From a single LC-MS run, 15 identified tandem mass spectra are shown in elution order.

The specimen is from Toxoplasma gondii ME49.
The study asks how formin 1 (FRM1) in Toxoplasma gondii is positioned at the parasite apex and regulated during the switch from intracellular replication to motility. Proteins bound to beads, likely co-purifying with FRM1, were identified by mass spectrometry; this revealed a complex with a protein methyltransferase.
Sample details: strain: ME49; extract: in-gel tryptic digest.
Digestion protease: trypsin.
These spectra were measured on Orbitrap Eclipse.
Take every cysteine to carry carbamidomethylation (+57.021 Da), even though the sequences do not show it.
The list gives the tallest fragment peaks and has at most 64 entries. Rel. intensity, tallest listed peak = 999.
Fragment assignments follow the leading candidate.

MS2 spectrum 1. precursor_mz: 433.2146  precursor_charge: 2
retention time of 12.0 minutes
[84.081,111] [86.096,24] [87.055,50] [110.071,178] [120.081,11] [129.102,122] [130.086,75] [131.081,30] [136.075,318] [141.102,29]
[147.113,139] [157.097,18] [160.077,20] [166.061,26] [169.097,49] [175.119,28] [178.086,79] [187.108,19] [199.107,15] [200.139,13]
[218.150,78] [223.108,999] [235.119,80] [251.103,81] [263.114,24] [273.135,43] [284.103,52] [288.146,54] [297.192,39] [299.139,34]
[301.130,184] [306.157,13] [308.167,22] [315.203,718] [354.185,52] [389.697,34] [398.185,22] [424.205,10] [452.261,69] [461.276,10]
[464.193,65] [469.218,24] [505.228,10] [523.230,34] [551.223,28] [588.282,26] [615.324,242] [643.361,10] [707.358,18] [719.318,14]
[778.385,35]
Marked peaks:
147.113	y1 +K
218.150	y2 +A
315.203	y3 +P
452.261	y4 +H
615.324	y5 +Y
308.167	y5++
778.385	y6 +Y
389.697	y6++
251.103	b2 +SY
551.223	b4 +YH
719.318	b6 +PA
129.102	y1-H2O
130.086	y1-NH3
200.139	y2-H2O
297.192	y3-H2O
223.108	a2
523.230	a4
424.205	precursor-H2O++
141.102	int. PA-CO
169.097	int. PA
235.119	int. HP
273.135	int. YH-CO
301.130	int. YH
306.157	int. HPA
398.185	int. YHP
464.193	int. YYH
469.218	int. YHPA
84.081	immonium K-NH3
110.071	immonium H
136.075	immonium Y
Possible peptides: {"SYYHPAK": "almost certain, 99%"}
Mods: none; Cleavages seen: 6 of 6

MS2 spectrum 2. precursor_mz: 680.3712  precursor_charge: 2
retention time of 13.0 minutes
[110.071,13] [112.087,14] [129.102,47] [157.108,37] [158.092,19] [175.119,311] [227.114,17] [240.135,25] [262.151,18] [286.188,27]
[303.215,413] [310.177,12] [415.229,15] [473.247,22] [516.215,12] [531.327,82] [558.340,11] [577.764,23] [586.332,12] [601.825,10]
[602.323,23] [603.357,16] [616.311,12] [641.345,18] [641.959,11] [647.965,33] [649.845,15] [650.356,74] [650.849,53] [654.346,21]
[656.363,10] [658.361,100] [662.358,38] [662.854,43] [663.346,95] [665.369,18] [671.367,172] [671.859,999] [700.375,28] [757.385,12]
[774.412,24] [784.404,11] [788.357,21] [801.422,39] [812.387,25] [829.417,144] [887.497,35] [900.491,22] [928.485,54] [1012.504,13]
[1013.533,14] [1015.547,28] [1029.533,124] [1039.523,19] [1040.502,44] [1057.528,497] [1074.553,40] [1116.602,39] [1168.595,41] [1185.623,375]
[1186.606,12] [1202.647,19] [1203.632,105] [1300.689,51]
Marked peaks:
175.119	y1 +R
303.215	y2 +K
531.327	y4 +VE
774.412	y6 +NE
887.497	y7 +L
1015.547	y8 +Q
1116.602	y9 +T
1203.632	y10 +S
602.323	y10++
473.247	b4
586.332	b5 +L
700.375	b6 +N
829.417	b7 +E
928.485	b8 +V
1057.528	b9 +E
1185.623	b10 +K
157.108	y1-H2O
158.092	y1-NH3
286.188	y2-NH3
415.229	y3-NH3
757.385	y6-NH3
1186.606	y10-NH3
227.114	b2-NH3
812.387	b7-NH3
1039.523	b9-H2O
1040.502	b9-NH3
1168.595	b10-NH3
558.340	a5
801.422	a7
900.491	a8
1029.533	a9
671.367	precursor-H2O++
671.859	precursor-NH3++
112.087	immonium R-NH3
Possible peptides: {"RSTQLNEVEKR": "almost certain, 99%"}
Mods: none; Cleavages seen: 10 of 10

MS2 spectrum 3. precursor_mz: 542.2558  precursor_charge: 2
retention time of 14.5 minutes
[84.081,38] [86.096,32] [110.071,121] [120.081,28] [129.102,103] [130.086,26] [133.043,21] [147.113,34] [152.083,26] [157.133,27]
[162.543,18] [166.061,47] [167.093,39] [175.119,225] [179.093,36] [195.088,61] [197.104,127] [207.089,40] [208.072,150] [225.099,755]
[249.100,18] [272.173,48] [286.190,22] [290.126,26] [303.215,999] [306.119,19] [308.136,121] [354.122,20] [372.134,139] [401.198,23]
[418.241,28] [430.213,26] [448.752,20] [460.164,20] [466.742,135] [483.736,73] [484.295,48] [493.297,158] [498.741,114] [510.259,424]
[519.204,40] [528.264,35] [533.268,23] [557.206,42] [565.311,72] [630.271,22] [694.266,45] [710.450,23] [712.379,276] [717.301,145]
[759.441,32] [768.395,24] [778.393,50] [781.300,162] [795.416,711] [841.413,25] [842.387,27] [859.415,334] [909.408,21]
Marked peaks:
175.119	y1 +R
303.215	y2 +K
418.241	y3 +D
565.311	y4 +F
712.379	y5 +F
859.415	y6 +M(+15.99)
430.213	y6++
498.741	y7++ +H
225.099	b2 +SH
372.134	b3 +M(+15.99)
519.204	b4 +F
781.300	b6 +FD
286.190	y2-NH3
795.416	y6-CH4SO
842.387	y6-NH3
466.742	y7-CH4SO++
207.089	b2-H2O
308.136	b3-CH4SO
354.122	b3-H2O
717.301	b6-CH4SO
197.104	a2
510.259	precursor-CH4SO++
557.206	int. M(+15.99)FFD
84.081	immonium K-NH3
110.071	immonium H
120.081	immonium F
Possible peptides: {"SHM(+15.99)FFDKR": "almost certain, 99%"}
Mods: oxidation on M3; Cleavages seen: 7 of 7

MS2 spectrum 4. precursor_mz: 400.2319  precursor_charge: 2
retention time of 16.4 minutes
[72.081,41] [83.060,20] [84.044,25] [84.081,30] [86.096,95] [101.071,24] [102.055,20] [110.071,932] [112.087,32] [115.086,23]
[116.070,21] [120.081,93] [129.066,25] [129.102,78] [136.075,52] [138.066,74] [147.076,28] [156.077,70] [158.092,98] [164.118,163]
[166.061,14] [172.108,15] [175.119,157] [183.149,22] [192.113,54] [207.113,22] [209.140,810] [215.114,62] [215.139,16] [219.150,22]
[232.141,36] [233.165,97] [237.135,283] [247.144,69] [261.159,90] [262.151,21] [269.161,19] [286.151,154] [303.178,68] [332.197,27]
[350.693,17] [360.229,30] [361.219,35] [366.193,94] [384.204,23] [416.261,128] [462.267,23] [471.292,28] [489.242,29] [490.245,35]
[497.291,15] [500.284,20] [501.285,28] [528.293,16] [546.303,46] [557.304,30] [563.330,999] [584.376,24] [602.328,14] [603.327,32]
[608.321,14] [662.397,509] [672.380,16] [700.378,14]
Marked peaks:
175.119	y1 +R
232.141	y2 +G
303.178	y3 +A
416.261	y4 +I
563.330	y5 +F
662.397	y6 +V
237.135	b2 +HV
384.204	b3 +F
497.291	b4 +I
158.092	y1-NH3
215.114	y2-NH3
286.151	y3-NH3
546.303	y5-NH3
366.193	b3-H2O
209.140	a2
101.071	int. AG-CO
129.066	int. AG
219.150	int. VF-CO
233.165	int. FI-CO
247.144	int. VF
261.159	int. FI
332.197	int. FIA
360.229	int. VFI
72.081	immonium V
86.096	immonium L/I
110.071	immonium H
112.087	immonium R-NH3
120.081	immonium F
Possible peptides: {"HVFIAGR": "almost certain, 99%"}
Mods: none; Cleavages seen: 6 of 6

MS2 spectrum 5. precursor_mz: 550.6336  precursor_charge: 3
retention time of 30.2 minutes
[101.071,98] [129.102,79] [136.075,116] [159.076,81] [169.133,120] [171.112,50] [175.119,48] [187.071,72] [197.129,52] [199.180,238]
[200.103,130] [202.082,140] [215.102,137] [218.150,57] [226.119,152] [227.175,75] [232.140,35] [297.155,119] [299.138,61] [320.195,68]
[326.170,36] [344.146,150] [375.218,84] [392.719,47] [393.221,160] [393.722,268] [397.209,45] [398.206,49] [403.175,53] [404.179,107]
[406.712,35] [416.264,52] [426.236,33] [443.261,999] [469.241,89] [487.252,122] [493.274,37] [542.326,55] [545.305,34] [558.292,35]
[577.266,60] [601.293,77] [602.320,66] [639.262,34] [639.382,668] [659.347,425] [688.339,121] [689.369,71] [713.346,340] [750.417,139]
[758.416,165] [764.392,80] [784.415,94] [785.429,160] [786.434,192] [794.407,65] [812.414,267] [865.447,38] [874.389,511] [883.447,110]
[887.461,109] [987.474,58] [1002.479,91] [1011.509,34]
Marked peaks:
218.150	y2 +AK
443.261	y4 +PQ
542.326	y5 +V
639.382	y6 +P
320.195	y6++
187.071	b2 +DA
487.252	b5 +TKA
713.346	b7 +PE
812.414	b8 +V
406.712	b8++
883.447	b9 +A
1011.509	b10 +Q
129.102	y1-H2O
426.236	y4-NH3
750.417	y7-NH3
398.206	b4-H2O
469.241	b5-H2O
794.407	b8-H2O
865.447	b9-H2O
159.076	a2
784.415	a8
297.155	int. AQP
326.170	int. PEV
397.209	int. APEV
493.274	int. PVPQA
101.071	immonium Q
Possible peptides: {"DATKAPEVAQPVPQAK": "almost certain, 99%"}
Mods: none; Cleavages seen: 9 of 15

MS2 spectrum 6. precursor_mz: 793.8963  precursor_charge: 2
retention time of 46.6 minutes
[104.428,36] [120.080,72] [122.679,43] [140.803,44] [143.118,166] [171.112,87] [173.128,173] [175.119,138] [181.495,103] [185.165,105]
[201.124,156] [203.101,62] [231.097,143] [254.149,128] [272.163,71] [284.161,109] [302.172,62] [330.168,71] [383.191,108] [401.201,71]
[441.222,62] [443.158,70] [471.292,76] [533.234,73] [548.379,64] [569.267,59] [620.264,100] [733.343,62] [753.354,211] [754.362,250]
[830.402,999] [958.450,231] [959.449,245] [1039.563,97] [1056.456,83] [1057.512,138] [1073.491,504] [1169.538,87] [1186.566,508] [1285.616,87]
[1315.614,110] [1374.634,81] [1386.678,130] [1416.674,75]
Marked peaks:
175.119	y1 +R
441.222	y3 +HE
958.450	y7
1057.512	y8 +V
1186.566	y9 +E
1285.616	y10 +V
1386.678	y11 +T
201.124	b2 +SL
302.172	b3 +T
1169.538	y9-NH3
284.161	b3-H2O
173.128	a2
330.168	int. TVE
120.080	immonium F
959.449	y7 isotope
Possible peptides: {"SLTVEVFQNQHER": "highly likely, 90%"}
Mods: none; Cleavages seen: 7 of 12

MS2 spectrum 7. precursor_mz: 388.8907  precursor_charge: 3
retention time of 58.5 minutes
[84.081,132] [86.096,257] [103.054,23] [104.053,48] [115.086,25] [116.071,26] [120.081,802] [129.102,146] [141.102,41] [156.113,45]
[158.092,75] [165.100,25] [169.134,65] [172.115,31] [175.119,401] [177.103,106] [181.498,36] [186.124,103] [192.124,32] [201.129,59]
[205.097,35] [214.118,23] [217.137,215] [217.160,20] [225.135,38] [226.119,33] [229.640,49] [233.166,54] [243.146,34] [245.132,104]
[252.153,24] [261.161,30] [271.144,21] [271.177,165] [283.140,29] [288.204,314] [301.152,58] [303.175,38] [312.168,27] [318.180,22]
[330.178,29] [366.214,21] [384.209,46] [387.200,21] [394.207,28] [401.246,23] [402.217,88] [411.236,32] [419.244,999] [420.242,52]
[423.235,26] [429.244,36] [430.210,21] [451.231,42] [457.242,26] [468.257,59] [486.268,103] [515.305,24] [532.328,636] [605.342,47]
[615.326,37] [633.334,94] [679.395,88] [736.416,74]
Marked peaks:
175.119	y1 +R
288.204	y2 +L
419.244	y3 +M
532.328	y4 +L
679.395	y5 +F
736.416	y6 +G
186.124	b2 +GK
243.146	b3 +G
330.178	b4 +S
429.244	b5 +V
486.268	b6 +G
633.334	b7 +F
158.092	y1-NH3
271.177	y2-NH3
402.217	y3-NH3
515.305	y4-NH3
225.135	b3-H2O
226.119	b3-NH3
312.168	b4-H2O
411.236	b5-H2O
468.257	b6-H2O
615.326	b7-H2O
605.342	a7
177.103	int. GF-CO
205.097	int. GF
217.137	int. LM-CO
233.166	int. FL-CO
245.132	int. LM
261.161	int. FL
301.152	int. GSVG
318.180	int. GFL
84.081	immonium K-NH3
86.096	immonium L/I
104.053	immonium M
120.081	immonium F
Possible peptides: {"GKGSVGFLMLR": "almost certain, 99%"}
Mods: none; Cleavages seen: 9 of 10

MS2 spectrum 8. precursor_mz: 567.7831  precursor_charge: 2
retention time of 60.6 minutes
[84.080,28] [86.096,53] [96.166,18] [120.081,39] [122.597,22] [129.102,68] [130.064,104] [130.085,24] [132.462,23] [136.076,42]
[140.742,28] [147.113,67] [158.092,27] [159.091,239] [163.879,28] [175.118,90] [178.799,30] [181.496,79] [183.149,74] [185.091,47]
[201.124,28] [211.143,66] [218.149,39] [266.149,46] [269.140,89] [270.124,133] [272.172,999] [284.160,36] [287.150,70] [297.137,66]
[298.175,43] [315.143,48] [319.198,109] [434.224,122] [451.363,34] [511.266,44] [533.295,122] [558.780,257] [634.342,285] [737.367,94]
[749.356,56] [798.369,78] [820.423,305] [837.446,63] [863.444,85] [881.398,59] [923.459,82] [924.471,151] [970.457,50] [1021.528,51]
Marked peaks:
147.113	y1 +K
218.149	y2 +A
319.198	y3 +T
434.224	y4 +D
533.295	y5 +V
634.342	y6 +T
820.423	y7 +W
315.143	b2 +QW
129.102	y1-H2O
130.085	y1-NH3
201.124	y2-NH3
297.137	b2-H2O
798.369	b6-H2O
970.457	b8-H2O
287.150	a2
558.780	precursor-H2O++
84.080	immonium K-NH3
159.091	immonium W
Possible peptides: {"QWWTVDTAK": "almost certain, 99%"}
Mods: none; Cleavages seen: 7 of 8

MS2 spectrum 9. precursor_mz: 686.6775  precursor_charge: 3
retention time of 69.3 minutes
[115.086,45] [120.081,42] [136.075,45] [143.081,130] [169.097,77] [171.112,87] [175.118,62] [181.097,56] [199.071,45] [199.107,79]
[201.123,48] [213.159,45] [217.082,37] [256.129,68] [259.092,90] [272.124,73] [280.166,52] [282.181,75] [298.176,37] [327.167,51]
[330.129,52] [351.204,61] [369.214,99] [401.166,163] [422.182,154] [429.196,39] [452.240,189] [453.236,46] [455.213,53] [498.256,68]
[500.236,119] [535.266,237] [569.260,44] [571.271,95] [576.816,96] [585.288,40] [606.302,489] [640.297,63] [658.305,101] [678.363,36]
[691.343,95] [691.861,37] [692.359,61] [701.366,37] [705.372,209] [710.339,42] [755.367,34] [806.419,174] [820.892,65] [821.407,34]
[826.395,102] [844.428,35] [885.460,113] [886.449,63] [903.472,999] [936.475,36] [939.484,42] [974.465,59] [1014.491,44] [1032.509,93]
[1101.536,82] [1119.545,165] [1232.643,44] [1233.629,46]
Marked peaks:
175.118	y1 +R
422.182	y3 +SC
535.266	y4 +I
606.302	y5 +A
705.372	y6 +V
806.419	y7 +T
903.472	y8 +P
452.240	y8++
1032.509	y9 +E
1119.545	y10 +S
143.081	b2 +AA
272.124	b3 +E
401.166	b4 +E
500.236	b5 +V
571.271	b6 +A
658.305	b7 +S
826.395	b9 +PA
939.484	b10 +L
885.460	y8-H2O
886.449	y8-NH3
1101.536	y10-H2O
691.861	y13-H2O++
640.297	b7-H2O
115.086	a2
169.097	int. PA
171.112	int. VA
181.097	int. PT-H2O
199.071	int. SE-H2O
199.107	int. PT
201.123	int. LS
217.082	int. SE
256.129	int. ASP
259.092	int. EE
280.166	int. PTV-H2O
282.181	int. PAL
298.176	int. PTV
327.167	int. ASPA
330.129	int. AEE
369.214	int. SPAL
429.196	int. AEEV
498.256	int. PALSE
692.359	y13-H2O++ isotope
Possible peptides: {"AAEEVASPALSEPTVAISCR": "almost certain, 99%"}
Mods: only the fixed ones; Cleavages seen: 16 of 19

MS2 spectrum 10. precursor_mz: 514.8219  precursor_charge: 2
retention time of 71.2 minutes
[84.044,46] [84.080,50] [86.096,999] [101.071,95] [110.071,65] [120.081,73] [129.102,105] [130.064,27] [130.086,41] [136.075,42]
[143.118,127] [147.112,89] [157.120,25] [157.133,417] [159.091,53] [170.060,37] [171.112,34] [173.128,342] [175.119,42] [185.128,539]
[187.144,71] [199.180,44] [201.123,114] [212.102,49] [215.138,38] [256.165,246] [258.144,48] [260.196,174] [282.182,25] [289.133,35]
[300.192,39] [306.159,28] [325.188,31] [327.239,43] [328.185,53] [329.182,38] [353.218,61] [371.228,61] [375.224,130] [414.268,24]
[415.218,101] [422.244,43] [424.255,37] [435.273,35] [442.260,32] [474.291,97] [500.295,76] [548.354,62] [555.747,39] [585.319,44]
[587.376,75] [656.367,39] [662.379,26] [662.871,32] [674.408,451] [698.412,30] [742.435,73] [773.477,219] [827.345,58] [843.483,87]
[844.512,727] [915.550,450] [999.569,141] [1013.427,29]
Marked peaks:
147.112	y1 +K
260.196	y2 +L
375.224	y3 +D
474.291	y4 +V
587.376	y5 +L
674.408	y6 +S
773.477	y7 +V
844.512	y8 +A
915.550	y9 +A
185.128	b2 +IA
256.165	b3 +A
442.260	b5 +VS
129.102	y1-H2O
130.086	y1-NH3
424.255	b5-H2O
157.133	a2
414.268	a5
143.118	int. AV-CO
171.112	int. AV
173.128	int. SL-CO
201.123	int. SL
258.144	int. AVS
282.182	int. VSL-H2O
300.192	int. VSL
328.185	int. LVD
329.182	int. AAVS
371.228	int. AVSL
415.218	int. SLVD
84.080	immonium K-NH3
86.096	immonium L/I
Possible peptides: {"IAAVSLVDLK": "almost certain, 99%"}
Mods: none; Cleavages seen: 9 of 9

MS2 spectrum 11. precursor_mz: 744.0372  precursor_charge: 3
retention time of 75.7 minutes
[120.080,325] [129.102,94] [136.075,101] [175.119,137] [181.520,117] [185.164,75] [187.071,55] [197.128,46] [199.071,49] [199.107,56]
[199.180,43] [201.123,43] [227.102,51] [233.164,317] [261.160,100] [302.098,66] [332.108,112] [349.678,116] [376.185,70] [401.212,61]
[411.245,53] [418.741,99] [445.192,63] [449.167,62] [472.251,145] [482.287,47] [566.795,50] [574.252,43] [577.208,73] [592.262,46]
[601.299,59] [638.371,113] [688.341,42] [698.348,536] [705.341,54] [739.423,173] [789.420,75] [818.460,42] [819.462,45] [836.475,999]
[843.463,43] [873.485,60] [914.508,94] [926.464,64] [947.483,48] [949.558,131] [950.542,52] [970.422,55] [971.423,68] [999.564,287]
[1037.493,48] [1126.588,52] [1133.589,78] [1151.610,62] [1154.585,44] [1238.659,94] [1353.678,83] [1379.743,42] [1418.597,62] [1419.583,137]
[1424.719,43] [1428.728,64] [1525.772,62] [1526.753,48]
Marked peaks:
175.119	y1 +R
411.245	y3 +HV
482.287	y4 +A
638.371	y6 +GV
739.423	y7 +T
836.475	y8 +P
418.741	y8++
949.558	y9 +I
1151.610	y11 +SD
1238.659	y12 +S
1353.678	y13 +D
1424.719	y14 +A
1525.772	y15 +T
261.160	b2 +FI
376.185	b3 +D
592.262	b5 +TD
705.341	b6 +I
818.460	y8-H2O
819.462	y8-NH3
1133.589	y11-H2O
574.252	b5-H2O
233.164	a2
187.071	int. AD
199.107	int. PT
332.108	int. DTD
445.192	int. IDTD
120.080	immonium F
Possible peptides: {"FIDTDITADSSDIPTGVAHVR": "almost certain, 99%"}
Mods: none; Cleavages seen: 15 of 20

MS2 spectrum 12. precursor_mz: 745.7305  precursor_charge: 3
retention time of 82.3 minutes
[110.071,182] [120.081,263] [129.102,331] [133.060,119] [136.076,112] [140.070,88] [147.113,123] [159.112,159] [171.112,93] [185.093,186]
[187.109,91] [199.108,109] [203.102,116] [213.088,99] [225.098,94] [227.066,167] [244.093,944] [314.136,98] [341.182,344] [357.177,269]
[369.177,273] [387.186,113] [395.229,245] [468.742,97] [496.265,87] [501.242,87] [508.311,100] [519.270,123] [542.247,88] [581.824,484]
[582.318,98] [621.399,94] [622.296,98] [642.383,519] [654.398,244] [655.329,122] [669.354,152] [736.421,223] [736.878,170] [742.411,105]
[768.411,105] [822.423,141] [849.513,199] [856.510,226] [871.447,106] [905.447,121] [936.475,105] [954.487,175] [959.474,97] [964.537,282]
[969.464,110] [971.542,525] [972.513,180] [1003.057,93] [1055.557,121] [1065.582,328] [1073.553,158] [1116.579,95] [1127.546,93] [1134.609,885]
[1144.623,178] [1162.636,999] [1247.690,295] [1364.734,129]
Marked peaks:
147.113	y1 +K
395.229	y3 +FT
508.311	y4 +I
621.399	y5 +L
736.421	y6 +D
849.513	y7 +I
964.537	y8 +D
1065.582	y9 +T
1162.636	y10 +P
581.824	y10++
1364.734	y12 +TT
1003.057	y18++
387.186	b4
871.447	b8
972.513	b9 +T
1073.553	b10 +T
129.102	y1-H2O
1144.623	y10-H2O
213.088	b2-H2O
369.177	b4-H2O
954.487	b9-H2O
1055.557	b10-H2O
203.102	a2
314.136	int. PTD
542.247	int. PTDID
655.329	int. PTDIDL
120.081	immonium F
Possible peptides: {"ETGVIDKQTTPTDIDLIFTK": "almost certain, 99%"}
Mods: none; Cleavages seen: 13 of 19
Probable second peptide in the scan: DQIYDTLPDAIVK, 2+, precursor 745.89. Ions: b2 244.093, b3 357.177, y6 642.383, y8 856.510, y9 971.542, y10 1134.609, y11 1247.690

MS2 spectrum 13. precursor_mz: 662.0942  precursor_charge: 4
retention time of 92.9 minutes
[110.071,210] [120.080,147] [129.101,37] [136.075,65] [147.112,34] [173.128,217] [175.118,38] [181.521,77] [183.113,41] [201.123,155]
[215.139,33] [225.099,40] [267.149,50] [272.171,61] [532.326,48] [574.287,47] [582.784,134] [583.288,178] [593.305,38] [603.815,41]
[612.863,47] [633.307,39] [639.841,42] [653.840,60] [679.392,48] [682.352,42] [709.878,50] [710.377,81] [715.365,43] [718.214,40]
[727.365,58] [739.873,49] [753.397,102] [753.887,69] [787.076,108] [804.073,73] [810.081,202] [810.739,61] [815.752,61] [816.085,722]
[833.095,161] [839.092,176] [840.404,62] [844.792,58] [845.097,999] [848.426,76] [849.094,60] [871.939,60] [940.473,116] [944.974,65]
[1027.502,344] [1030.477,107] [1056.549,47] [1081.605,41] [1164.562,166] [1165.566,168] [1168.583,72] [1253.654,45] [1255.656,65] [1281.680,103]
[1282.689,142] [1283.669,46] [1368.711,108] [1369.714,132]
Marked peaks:
175.118	y1 +R
272.171	y2 +P
532.326	y4 +FL
679.392	y5 +F
940.473	y7 +TC
1027.502	y8 +S
1164.562	y9 +H
582.784	y9++
815.752	y21+++
201.123	b2 +LS
1368.711	b13
183.113	b2-H2O
173.128	a2
110.071	immonium H
120.080	immonium F
583.288	y9++ isotope
1165.566	y9 isotope
1369.714	b13 isotope
Possible peptides: {"LSSTNVRPALEEALHSTCFFLPR": "highly likely, 90%"}
Mods: only the fixed ones; Cleavages seen: 9 of 22

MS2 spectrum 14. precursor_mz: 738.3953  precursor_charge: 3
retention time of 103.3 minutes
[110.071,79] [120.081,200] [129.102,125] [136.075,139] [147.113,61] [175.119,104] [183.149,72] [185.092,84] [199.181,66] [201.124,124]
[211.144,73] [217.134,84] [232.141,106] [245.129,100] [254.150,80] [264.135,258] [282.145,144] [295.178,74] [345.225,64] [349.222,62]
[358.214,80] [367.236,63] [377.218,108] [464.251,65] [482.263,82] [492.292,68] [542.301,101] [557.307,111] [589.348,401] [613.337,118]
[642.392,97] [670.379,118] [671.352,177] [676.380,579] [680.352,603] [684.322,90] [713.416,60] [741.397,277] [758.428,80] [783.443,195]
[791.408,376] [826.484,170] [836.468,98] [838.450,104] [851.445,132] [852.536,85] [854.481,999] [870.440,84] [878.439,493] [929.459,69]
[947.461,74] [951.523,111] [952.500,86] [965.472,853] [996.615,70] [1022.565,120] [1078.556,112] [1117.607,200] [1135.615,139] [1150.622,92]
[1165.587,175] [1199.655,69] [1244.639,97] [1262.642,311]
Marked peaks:
175.119	y1 +R
232.141	y2 +G
345.225	y3 +L
492.292	y4 +F
589.348	y5 +P
295.178	y5++
676.380	y6 +S
791.408	y7 +D
878.439	y8 +S
965.472	y9 +S
1078.556	y10 +L
1165.587	y11 +S
1262.642	y12 +P
680.352	y13++ +P
211.144	b2 +LP
542.301	b5 +SPF
783.443	b8 +LAG
854.481	b9 +A
951.523	b10 +P
1135.615	b12 +PS
947.461	y9-H2O
1244.639	y12-H2O
671.352	y13-H2O++
377.218	b4-H2O
836.468	b9-H2O
1117.607	b12-H2O
183.149	a2
826.484	a9
185.092	int. PS
201.124	int. SL
217.134	int. PF-CO
245.129	int. PF
264.135	int. PSP-H2O
282.145	int. PSP
358.214	int. PFL
482.263	int. PPSLS
557.307	int. PFLAGA
613.337	int. PSPFLA
120.081	immonium F
Possible peptides: {"LPSPFLAGAPPSLSSDSPFLGR": "almost certain, 99%"}
Mods: none; Cleavages seen: 16 of 21

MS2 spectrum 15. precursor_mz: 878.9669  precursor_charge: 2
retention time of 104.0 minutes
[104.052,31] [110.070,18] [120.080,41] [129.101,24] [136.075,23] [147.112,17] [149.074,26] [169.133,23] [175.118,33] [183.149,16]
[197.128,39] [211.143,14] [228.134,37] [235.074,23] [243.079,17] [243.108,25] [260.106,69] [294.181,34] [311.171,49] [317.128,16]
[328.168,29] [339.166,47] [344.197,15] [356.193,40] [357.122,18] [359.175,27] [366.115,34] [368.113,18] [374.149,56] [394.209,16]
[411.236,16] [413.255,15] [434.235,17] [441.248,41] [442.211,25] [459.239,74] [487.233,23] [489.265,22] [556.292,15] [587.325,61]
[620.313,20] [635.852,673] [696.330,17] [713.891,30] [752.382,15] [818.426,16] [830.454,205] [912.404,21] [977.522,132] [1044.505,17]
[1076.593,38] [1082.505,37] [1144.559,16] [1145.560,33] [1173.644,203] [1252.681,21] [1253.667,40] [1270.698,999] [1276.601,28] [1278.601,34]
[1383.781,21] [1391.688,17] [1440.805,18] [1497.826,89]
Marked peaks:
175.118	y1 +R
434.235	y4 +TSA
620.313	y5 +W
830.454	y7 +PL
977.522	y8 +F
489.265	y8++
1076.593	y9 +V
1173.644	y10 +P
587.325	y10++
1270.698	y11 +P
635.852	y11++
1383.781	y12 +L
1440.805	y13 +G
1497.826	y14 +G
260.106	b2 +MQ
317.128	b3 +G
374.149	b4 +G
487.233	b5 +L
1252.681	y11-H2O
1253.667	y11-NH3
243.079	b2-NH3
357.122	b4-NH3
459.239	a5
169.133	int. PV-CO
183.149	int. LP-CO
197.128	int. PV
211.143	int. LP
228.134	int. GGL
243.108	int. QGG
294.181	int. PPV
344.197	int. PVF
356.193	int. QGGL
441.248	int. PPVF
104.052	immonium M
120.080	immonium F
Possible peptides: {"MQGGLPPVFPLWTSAR": "almost certain, 99%"}
Mods: none; Cleavages seen: 11 of 15